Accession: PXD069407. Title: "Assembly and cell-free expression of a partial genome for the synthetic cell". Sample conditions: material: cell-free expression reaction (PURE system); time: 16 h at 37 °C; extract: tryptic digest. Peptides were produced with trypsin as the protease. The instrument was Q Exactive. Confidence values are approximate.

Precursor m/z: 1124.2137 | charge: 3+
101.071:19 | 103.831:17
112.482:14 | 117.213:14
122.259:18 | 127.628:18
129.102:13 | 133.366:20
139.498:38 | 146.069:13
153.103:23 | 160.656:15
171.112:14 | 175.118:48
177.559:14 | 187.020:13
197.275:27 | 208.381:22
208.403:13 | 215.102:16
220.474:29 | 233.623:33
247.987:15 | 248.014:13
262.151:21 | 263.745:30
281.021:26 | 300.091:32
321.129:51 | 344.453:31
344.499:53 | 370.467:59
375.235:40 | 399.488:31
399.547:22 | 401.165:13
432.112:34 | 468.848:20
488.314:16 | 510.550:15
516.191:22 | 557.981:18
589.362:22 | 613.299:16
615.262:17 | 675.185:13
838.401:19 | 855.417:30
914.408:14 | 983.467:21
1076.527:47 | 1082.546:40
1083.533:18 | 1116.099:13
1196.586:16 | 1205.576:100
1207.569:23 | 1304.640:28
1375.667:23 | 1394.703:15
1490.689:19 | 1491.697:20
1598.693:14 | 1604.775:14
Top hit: NAQGELEIQVGDEVDVALDAVED[Dehydrated]GFGETLLSR
Reliability: long shot
Not ruled out: NAQGELEIQVGDEVDVALDAVEDGFGE[Dehydrated]TLLSR, long shot
The fragments leave the site open.
Neutral mass: 3369.619 Da
Peak identities (first sequence):
101.071:19 "imm Q" | 103.831:17 "?"
112.482:14 "?" | 117.213:14 "?"
122.259:18 "?" | 127.628:18 "?"
129.102:13 "?" | 133.366:20 "?"
139.498:38 "?" | 146.069:13 "?"
153.103:23 "?" | 160.656:15 "?"
171.112:14 "?" | 175.118:48 "y1"
177.559:14 "?" | 187.020:13 "?"
197.275:27 "?" | 208.381:22 "?"
208.403:13 "?" | 215.102:16 "?"
220.474:29 "?" | 233.623:33 "?"
247.987:15 "?" | 248.014:13 "?"
262.151:21 "y2" | 263.745:30 "?"
281.021:26 "?" | 300.091:32 "?"
321.129:51 "?" | 344.453:31 "?"
344.499:53 "?" | 370.467:59 "?"
375.235:40 "y3" | 399.488:31 "?"
399.547:22 "?" | 401.165:13 "int VGDE"
432.112:34 "?" | 468.848:20 "?"
488.314:16 "y4" | 510.550:15 "?"
516.191:22 "?" | 557.981:18 "?"
589.362:22 "y5" | 613.299:16 "b6"
615.262:17 "?" | 675.185:13 "?"
838.401:19 "b8-17" | 855.417:30 "b8"
914.408:14 "?" | 983.467:21 "b9"
1076.527:47 "y10" | 1082.546:40 "b10"
1083.533:18 "?" | 1116.099:13 "?"
1196.586:16 "?" | 1205.576:100 "y11"
1207.569:23 "?" | 1304.640:28 "y12"
1375.667:23 "y13" | 1394.703:15 "?"
1490.689:19 "y14" | 1491.697:20 "y28-18^2"
1598.693:14 "?" | 1604.775:14 "?"